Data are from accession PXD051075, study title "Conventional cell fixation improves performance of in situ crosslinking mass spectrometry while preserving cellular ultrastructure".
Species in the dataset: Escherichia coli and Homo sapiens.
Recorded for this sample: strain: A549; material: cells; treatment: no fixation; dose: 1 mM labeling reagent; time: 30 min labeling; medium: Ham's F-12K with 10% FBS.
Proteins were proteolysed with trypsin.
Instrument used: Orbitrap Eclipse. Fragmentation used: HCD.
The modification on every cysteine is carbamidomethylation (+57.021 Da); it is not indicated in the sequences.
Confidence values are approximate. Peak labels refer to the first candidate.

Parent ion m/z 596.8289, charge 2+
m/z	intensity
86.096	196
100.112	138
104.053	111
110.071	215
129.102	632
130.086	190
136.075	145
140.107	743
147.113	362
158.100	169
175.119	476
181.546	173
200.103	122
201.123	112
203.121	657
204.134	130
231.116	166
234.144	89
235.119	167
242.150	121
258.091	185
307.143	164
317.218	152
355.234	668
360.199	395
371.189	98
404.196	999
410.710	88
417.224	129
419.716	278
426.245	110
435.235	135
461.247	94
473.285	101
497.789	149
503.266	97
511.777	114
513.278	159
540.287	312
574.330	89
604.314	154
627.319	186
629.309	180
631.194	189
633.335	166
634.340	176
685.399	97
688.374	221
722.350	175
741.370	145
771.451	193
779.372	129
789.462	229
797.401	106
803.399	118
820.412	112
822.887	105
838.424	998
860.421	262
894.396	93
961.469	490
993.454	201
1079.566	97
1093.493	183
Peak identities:
m/z 147.113: y1
m/z 307.143: y2
m/z 404.196: y3
m/z 503.266: y4
m/z 604.314: y5
m/z 741.370: y6
m/z 371.189: y6^2
m/z 838.424: y7
m/z 419.716: y7^2
m/z 511.777: y8^2
m/z 1079.566: y9
m/z 540.287: y9^2
m/z 355.234: b3
m/z 789.462: b7
m/z 129.102: y1-18
m/z 130.086: y1-17
m/z 820.412: y7-18
m/z 410.710: y7-18^2
m/z 771.451: b7-18
m/z 435.235: PHTV internal
m/z 86.096: Imm-L/I
m/z 110.071: Imm-H
Sequence: IGK[+56.0262]PHTVPCK (probable)
PTMs: propionylation on K3
Elemental formula: C53H89N15O14S
Bond coverage: 9 of 9
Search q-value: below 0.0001
Protein: Small ribosomal subunit protein uS5 (RPS2, P15880)
Residues: 174-183
Protein's organism: Homo sapiens
Measured neutral mass: 1191.643 Da